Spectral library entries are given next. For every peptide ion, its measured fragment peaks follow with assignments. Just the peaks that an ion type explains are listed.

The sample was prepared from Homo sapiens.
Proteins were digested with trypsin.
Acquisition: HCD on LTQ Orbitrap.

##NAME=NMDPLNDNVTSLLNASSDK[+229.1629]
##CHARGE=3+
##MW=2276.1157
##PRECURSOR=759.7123
158.092[74] (internal-NA-28)
173.128[49] (internal-VT-28)
183.149[87] (internal-PL-28)
186.087[59] (internal-NA)
201.123[38] (internal-VT)
211.144[57] (internal-PL)
218.096[214] (a2)
228.134[99] (internal-LN)
229.064[188] (b2-17)
230.077[64] (internal-ND)
230.170[240] (whole tag)
246.090[364] (b2)
325.187[111] (internal-PLN)
344.091[75] (b3-17)
344.119[57] (internal-NDN)
361.117[200] (b3)
376.275[763] (y1)
440.213[170] (internal-DPLN)
443.188[41] (internal-NDNV)
458.166[45] (b4)
491.302[318] (y2)
554.256[89] (internal-PLNDN)
571.250[45] (b5)
578.334[648] (y3)
647.355[60] (y4-18)
653.325[174] (internal-PLNDNV)
665.366[1000] (y4)
685.296[37] (b6)
736.405[424] (y5)
800.324[54] (b7)
832.434[57] (y6-18)
833.421[163] (y6-17)
850.446[608] (y6)
897.338[51] (b8-17)
914.366[166] (b8)
946.503[79] (y7-17)
963.530[185] (y7)
996.409[59] (b9-17)
1013.433[92] (b9)
1163.643[43] (y9)
1183.499[54] (b11-18)
1264.692[57] (y10)
END
Chance of being right: 99%

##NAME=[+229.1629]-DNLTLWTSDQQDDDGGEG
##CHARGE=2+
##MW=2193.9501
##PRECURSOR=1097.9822
101.071[40] (immonium Q)
102.055[34] (immonium E)
115.050[33] (internal-GG)
159.091[68] (immonium W)
187.071[170] (y2-18)
203.066[35] (internal-SD)
230.077[88] (internal-DGG)
230.170[75] (whole tag)
231.062[48] (internal-DD)
244.092[178] (y3-18)
257.124[34] (internal-QQ)
331.124[53] (internal-SDQ)
345.197[116] (b1)
359.119[85] (internal-QDD)
372.149[48] (internal-DQQ)
431.245[43] (a2)
432.172[38] (internal-TSDQ)
459.240[177] (b2)
474.146[62] (internal-QDDD)
487.178[31] (internal-DQQD)
544.329[171] (a3)
572.323[339] (b3)
645.376[101] (a4)
655.360[216] (b4-18)
673.371[812] (b4)
758.459[169] (a5)
768.444[255] (b5-18)
774.255[45] (y8-18)
786.454[1000] (b5)
944.538[199] (a6)
972.533[375] (b6)
1055.571[70] (b7-18)
1073.580[155] (b7)
1142.596[30] (b8-18)
1160.616[53] (b8)
1275.640[157] (b9)
1403.702[56] (b10)
END
Chance of being right: 99%

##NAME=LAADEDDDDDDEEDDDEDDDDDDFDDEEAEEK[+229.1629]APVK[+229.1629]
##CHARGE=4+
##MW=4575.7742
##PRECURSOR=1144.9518
157.133[37] (a2)
185.128[121] (b2)
217.081[68] (internal-DE-28)
227.066[41] (internal-DE-18)
230.170[278] (whole tag)
231.061[188] (internal-DD)
245.076[228] (internal-DE)
286.701[94] (y3^2)
342.093[113] (internal-DED-18)
346.088[246] (internal-DDD)
360.102[140] (internal-DED)
371.191[79] (b4)
376.275[413] (y1)
431.141[36] (internal-ADED)
461.113[132] (internal-DDDD)
475.129[136] (internal-DEDD)
475.342[79] (y2)
500.848[182] (y5^2)
565.370[215] (y6^2)
572.396[1000] (y3)
616.348[32] (internal-EEK[+229.1629])
629.888[149] (y7^2)
643.433[205] (y4)
665.409[380] (y8^2)
687.388[73] (internal-AEEK[+229.1629])
729.932[158] (y9^2)
730.289[86] (b7)
785.447[43] (y10-18^2)
794.453[245] (y10^2)
851.963[220] (y11^2)
909.479[437] (y12^2)
960.341[73] (b9)
983.012[399] (y13^2)
1040.530[199] (y14^2)
1098.030[125] (y15^2)
1155.552[111] (y16^2)
1190.395[82] (b11)
1213.066[81] (y17^2)
1270.581[38] (y18^2)
1271.081[90] (y18^2+i)
1328.091[113] (y19^2)
END
Chance of being right: 99%

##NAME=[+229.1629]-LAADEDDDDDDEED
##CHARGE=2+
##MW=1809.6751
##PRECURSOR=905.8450
102.055[173] (immonium E)
134.045[242] (y1)
187.071[28] (internal-AD)
203.066[117] (internal-DD-28)
230.170[352] (whole tag)
231.061[318] (internal-DD)
231.097[33] (internal-EE-28)
241.082[185] (internal-EE-18)
245.076[1000] (y2-18)
259.092[156] (internal-EE)
263.088[92] (y2)
315.259[110] (a1)
342.094[70] (internal-DED-18)
343.254[392] (b1)
346.087[232] (internal-DDD)
360.103[109] (internal-DED)
374.119[98] (y3-18)
386.296[30] (a2)
414.291[400] (b2)
457.333[64] (a3)
461.113[140] (internal-DDDD)
485.328[538] (b3)
600.354[894] (b4)
701.404[84] (a5)
729.397[437] (b5)
826.409[69] (b6-18)
844.422[480] (b6)
941.440[40] (b7-18)
959.449[364] (b7)
1074.473[284] (b8)
1171.485[67] (b9-18)
1189.500[222] (b9)
1304.531[186] (b10)
1419.557[207] (b11)
END
Chance of being right: 99%

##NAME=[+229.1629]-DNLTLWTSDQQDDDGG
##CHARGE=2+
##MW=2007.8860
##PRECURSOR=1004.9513
101.071[76] (immonium Q)
133.060[55] (y2)
159.091[90] (immonium W)
230.170[132] (whole tag)
403.109[84] (internal-DDDG)
459.240[96] (b2)
544.327[127] (a3)
572.323[338] (b3)
645.376[80] (a4)
655.363[106] (b4-18)
673.371[786] (b4)
758.457[123] (a5)
768.442[229] (b5-18)
786.454[1000] (b5)
944.539[233] (a6)
972.533[324] (b6)
1073.575[88] (b7)
1275.643[81] (b9)
END
Chance of being right: 99%

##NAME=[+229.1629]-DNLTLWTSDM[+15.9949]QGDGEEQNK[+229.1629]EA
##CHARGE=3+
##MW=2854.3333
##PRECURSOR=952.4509
102.054[49] (immonium E)
159.091[272] (immonium W)
201.086[55] (y2-18)
230.077[51] (internal-GDG)
230.170[270] (whole tag)
263.070[67] (internal-DM[+15.9949])
276.101[70] (internal-M[+15.9949]Q)
345.196[43] (b1)
459.240[102] (b2)
544.328[78] (a3)
572.323[245] (b3)
576.354[229] (y3)
645.377[44] (a4)
655.359[123] (b4-18)
673.371[591] (b4)
690.398[290] (y4)
708.333[44] (y11-18^2)
729.412[68] (internal-EQNK[+229.1629])
758.460[101] (a5)
768.445[164] (b5-18)
786.454[1000] (b5)
801.430[91] (y5-17)
818.456[230] (y5)
929.485[67] (y6-18)
930.473[53] (y6-17)
944.537[135] (a6)
947.497[303] (y6)
972.533[392] (b6)
1055.572[73] (b7-18)
1073.580[216] (b7)
1133.561[252] (y8)
1160.614[45] (b8)
1248.591[105] (y9)
1275.635[139] (b9)
1305.605[261] (y10)
1416.645[47] (y11-17)
END
Chance of being right: 99%